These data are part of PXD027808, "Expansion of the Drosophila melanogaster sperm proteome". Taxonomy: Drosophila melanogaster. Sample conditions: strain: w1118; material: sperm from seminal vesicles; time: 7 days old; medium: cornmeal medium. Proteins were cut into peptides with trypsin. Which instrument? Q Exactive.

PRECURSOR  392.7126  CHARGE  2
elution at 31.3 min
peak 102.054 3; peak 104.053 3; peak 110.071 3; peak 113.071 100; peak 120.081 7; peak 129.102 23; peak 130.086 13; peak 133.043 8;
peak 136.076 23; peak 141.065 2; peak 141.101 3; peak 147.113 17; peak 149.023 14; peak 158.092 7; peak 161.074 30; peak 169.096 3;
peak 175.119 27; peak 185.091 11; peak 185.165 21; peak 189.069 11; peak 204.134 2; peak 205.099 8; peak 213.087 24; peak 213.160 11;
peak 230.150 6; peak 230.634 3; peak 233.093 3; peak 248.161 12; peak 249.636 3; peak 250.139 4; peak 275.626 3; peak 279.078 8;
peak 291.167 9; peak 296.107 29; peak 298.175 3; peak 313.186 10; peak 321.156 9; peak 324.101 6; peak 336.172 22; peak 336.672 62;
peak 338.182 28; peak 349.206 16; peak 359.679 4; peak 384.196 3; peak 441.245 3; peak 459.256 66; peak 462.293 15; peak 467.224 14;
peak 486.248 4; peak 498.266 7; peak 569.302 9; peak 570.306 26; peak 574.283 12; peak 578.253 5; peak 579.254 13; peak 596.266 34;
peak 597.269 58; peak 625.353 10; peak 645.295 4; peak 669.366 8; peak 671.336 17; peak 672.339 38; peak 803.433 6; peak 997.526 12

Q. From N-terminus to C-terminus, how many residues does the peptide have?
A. Its length is 8 residues.

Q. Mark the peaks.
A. y_1 +K 147.113, y_2 +G 204.134, y_3 +S 291.167, y_5 +PA 459.256, y_6 +D 574.283, y_7 +P 671.336, y_7^2 336.172, y_1-H2O 129.102, y_1-NH3 130.086, y_5-H2O 441.245, a_3 298.175, precursor-NH3^2 384.196

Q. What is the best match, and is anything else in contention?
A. IPDPASGK
Estimated probability: 0.99

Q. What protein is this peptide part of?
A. Dynein heavy chain at 62B (Dhc62B, Q7KVA7), residues 2659 to 2666.

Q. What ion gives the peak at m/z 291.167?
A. m/z 291.167: y_3, the last 3 residues (SGK), charge 1+.

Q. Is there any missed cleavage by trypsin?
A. No.